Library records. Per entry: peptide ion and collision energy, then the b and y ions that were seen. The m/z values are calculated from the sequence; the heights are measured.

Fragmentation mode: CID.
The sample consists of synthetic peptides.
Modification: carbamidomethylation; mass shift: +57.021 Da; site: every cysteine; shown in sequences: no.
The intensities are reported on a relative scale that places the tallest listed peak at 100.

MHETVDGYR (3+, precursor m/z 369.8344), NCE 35
175.12, int 9 [y1]
198.11, int 2 [y3++]
250.10, int 6 [b4++]
255.62, int 67 [y4++]
269.11, int 3 [b2]
299.64, int 46 [b5++]
305.15, int 4 [y5++]
338.18, int 9 [y2]
357.15, int 67 [b6++]
385.66, int 2 [b7++]
395.20, int 30 [y3]
398.15, int 1 [b3]
420.20, int 1 [y7++]
467.19, int 1 [b8++]
499.20, int 23 [b4]
510.23, int 100 [y4]
598.27, int 27 [b5]
713.29, int 1 [b6]
770.31, int 1 [b7]

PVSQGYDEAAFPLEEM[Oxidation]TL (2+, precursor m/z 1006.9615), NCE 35
284.16, int 1 [b3]
380.18, int 1 [y3]
412.22, int 1 [b4]
469.24, int 1 [b5]
509.23, int 1 [y4]
632.30, int 1 [b6]
638.27, int 1 [y5]
747.33, int 2 [b7]
751.35, int 1 [y6]
848.41, int 100 [y7]
876.37, int 5 [b8]
947.41, int 9 [b9]
995.48, int 39 [y8]
1018.45, int 12 [b10]
1066.51, int 9 [y9]
1137.55, int 5 [y10]
1165.52, int 99 [b11]
1262.57, int 1 [b12]
1266.59, int 1 [y11]
1375.65, int 3 [b13]
1381.62, int 2 [y12]
1504.70, int 3 [b14]
1544.68, int 1 [y13]
1601.70, int 1 [y14]
1633.74, int 1 [b15]
1729.76, int 1 [y15]
1780.77, int 1 [b16]
1816.79, int 1 [y16]

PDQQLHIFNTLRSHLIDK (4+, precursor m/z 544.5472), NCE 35
188.12, int 1 [y3++]
209.13, int 2 [y5+++]
213.09, int 14 [b2]
238.14, int 1 [y6+++]
262.14, int 20 [y2]
290.17, int 1 [y7+++]
313.19, int 1 [y5++]
327.87, int 1 [y8+++]
341.15, int 8 [b3]
360.18, int 47 [b6++]
361.55, int 5 [y9+++]
375.22, int 8 [y3]
399.56, int 2 [y10+++]
416.72, int 20 [b7++]
448.59, int 1 [y11+++]
469.20, int 17 [b4]
486.28, int 10 [y12+++]
488.31, int 12 [y4]
488.60, int 12 [b12+++]
490.25, int 6 [b8++]
491.30, int 2 [y8++]
517.61, int 29 [b13+++]
531.97, int 33 [y13+++]
563.29, int 27 [b14+++]
569.66, int 10 [y14+++]
582.29, int 14 [b5]
597.80, int 3 [b10++]
598.84, int 20 [y10++]
600.99, int 51 [b15+++]
612.35, int 1 [y15+++]
625.37, int 2 [y5]
638.68, int 8 [b16+++]
654.34, int 3 [b11++]
655.03, int 46 [y16+++]
672.38, int 91 [y11++]
677.03, int 79 [b17+++]
693.38, int 53 [y17+++]
712.40, int 6 [y6]
719.35, int 23 [b6]
728.92, int 100 [y12++]
732.39, int 6 [b12++]
775.91, int 2 [b13++]
797.45, int 29 [y13++]
832.43, int 3 [b7]
844.44, int 46 [b14++]
853.99, int 9 [y14++]
868.50, int 1 [y7]
900.98, int 28 [b15++]
918.02, int 10 [y15++]
957.52, int 2 [b16++]
979.50, int 1 [b8]
981.58, int 1 [y8]
1039.56, int 1 [y17++]
1082.63, int 3 [y9]
1194.59, int 1 [b10]
1196.67, int 1 [y10]
1307.67, int 1 [b11]
1343.74, int 1 [y11]
1456.83, int 1 [y12]
1463.78, int 1 [b12]
1550.81, int 1 [b13]

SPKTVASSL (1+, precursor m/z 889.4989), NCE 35
306.17, int 1 [y3]
313.19, int 6 [b3]
377.20, int 1 [y4]
414.23, int 12 [b4]
476.27, int 2 [y5]
513.30, int 36 [b5]
577.32, int 7 [y6]
584.34, int 73 [b6]
671.37, int 74 [b7]
705.41, int 100 [y7]
758.40, int 85 [b8]
802.47, int 4 [y8]

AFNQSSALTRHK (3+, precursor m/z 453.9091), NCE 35
147.11, int 1 [y1]
219.11, int 8 [b2]
271.16, int 1 [y4++]
284.17, int 1 [y2]
327.71, int 1 [y5++]
333.16, int 1 [b3]
406.74, int 1 [y7++]
440.27, int 1 [y3]
450.26, int 1 [y8++]
461.21, int 1 [b4]
514.29, int 7 [y9++]
538.78, int 1 [b10++]
541.32, int 1 [y4]
548.25, int 1 [b5]
571.31, int 100 [y10++]
607.31, int 1 [b11++]
644.84, int 6 [y11++]
654.40, int 1 [y5]
706.32, int 1 [b7]
725.44, int 1 [y6]
812.47, int 1 [y7]
819.40, int 1 [b8]
899.51, int 1 [y8]
1076.55, int 1 [b10]

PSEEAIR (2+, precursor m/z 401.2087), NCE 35
175.12, int 53 [y1]
185.09, int 39 [b2]
288.20, int 13 [y2]
314.13, int 20 [b3]
352.68, int 10 [y6++]
359.24, int 25 [y3]
443.18, int 10 [b4]
488.28, int 36 [y4]
514.21, int 19 [b5]
617.33, int 100 [y5]
627.30, int 21 [b6]
704.36, int 79 [y6]

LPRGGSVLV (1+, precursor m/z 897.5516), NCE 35
330.24, int 1 [y3]
367.25, int 17 [b3]
424.27, int 3 [b4]
474.29, int 1 [y5]
481.29, int 5 [b5]
531.31, int 2 [y6]
568.32, int 4 [b6]
667.39, int 20 [b7]
687.41, int 100 [y7]
780.47, int 63 [b8]
784.47, int 12 [y8]

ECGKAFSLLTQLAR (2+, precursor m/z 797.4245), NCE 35
246.16, int 4 [y2]
290.08, int 3 [b2]
347.10, int 2 [b3]
359.24, int 8 [y3]
407.76, int 1 [y7++]
447.21, int 1 [b8++]
451.28, int 1 [y8++]
475.20, int 4 [b4]
487.30, int 13 [y4]
524.81, int 1 [y9++]
546.23, int 10 [b5]
554.28, int 1 [b10++]
560.33, int 1 [y10++]
588.35, int 46 [y5]
618.31, int 1 [b11++]
624.38, int 12 [y11++]
652.89, int 13 [y12++]
693.30, int 15 [b6]
701.43, int 42 [y6]
710.37, int 3 [b13++]
732.90, int 42 [y13++]
780.33, int 31 [b7]
814.51, int 27 [y7]
893.42, int 5 [b8]
901.55, int 77 [y8]
1006.50, int 9 [b9]
1048.61, int 95 [y9]
1107.55, int 4 [b10]
1119.65, int 100 [y10]
1235.61, int 3 [b11]
1247.75, int 3 [y11]
1304.77, int 11 [y12]
1348.69, int 3 [b12]
1419.73, int 4 [b13]
1464.80, int 1 [y13]

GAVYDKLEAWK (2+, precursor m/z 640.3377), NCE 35
228.13, int 13 [b3]
333.19, int 17 [y2]
374.21, int 1 [b7++]
387.73, int 6 [y6++]
391.20, int 4 [b4]
404.23, int 33 [y3]
445.24, int 4 [y7++]
506.22, int 12 [b5]
526.77, int 95 [y8++]
533.27, int 24 [y4]
567.28, int 4 [b10++]
576.31, int 100 [y9++]
611.83, int 14 [y10++]
634.32, int 1 [b6]
646.36, int 24 [y5]
747.40, int 18 [b7]
774.45, int 57 [y6]
876.45, int 32 [b8]
889.48, int 73 [y7]
947.48, int 29 [b9]
1052.54, int 72 [y8]
1133.56, int 29 [b10]
1151.61, int 11 [y9]

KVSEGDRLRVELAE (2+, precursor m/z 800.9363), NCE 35
228.17, int 1 [b2]
315.20, int 1 [b3]
332.18, int 1 [y3]
415.24, int 1 [y7++]
443.24, int 2 [b8++]
444.25, int 6 [b4]
461.22, int 1 [y4]
493.29, int 30 [y8++]
501.27, int 2 [b5]
521.29, int 20 [b9++]
550.81, int 3 [y9++]
560.29, int 2 [y5]
570.83, int 10 [b10++]
579.32, int 51 [y10++]
616.29, int 46 [b6]
635.35, int 48 [b11++]
643.84, int 3 [y11++]
687.35, int 20 [y12++]
691.89, int 30 [b12++]
716.39, int 11 [y6]
727.41, int 100 [b13++]
736.89, int 93 [y13++]
772.39, int 12 [b7]
829.48, int 17 [y7]
885.48, int 3 [b8]
985.58, int 67 [y8]
1041.58, int 4 [b9]
1100.61, int 1 [y9]
1140.65, int 9 [b10]
1157.63, int 10 [y10]
1269.69, int 3 [b11]
1286.67, int 1 [y11]
1373.70, int 2 [y12]
1472.77, int 1 [y13]

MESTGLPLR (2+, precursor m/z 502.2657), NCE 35
175.12, int 3 [y1]
249.67, int 1 [y4++]
261.09, int 40 [b2]
278.18, int 1 [y5++]
288.20, int 1 [y2]
348.12, int 7 [b3]
372.22, int 3 [y7++]
385.26, int 42 [y3]
436.75, int 1 [y8++]
449.17, int 5 [b4]
498.34, int 2 [y4]
506.19, int 1 [b5]
555.36, int 27 [y5]
619.28, int 13 [b6]
656.41, int 16 [y6]
716.33, int 1 [b7]
743.44, int 100 [y7]
829.41, int 2 [b8]
872.48, int 10 [y8]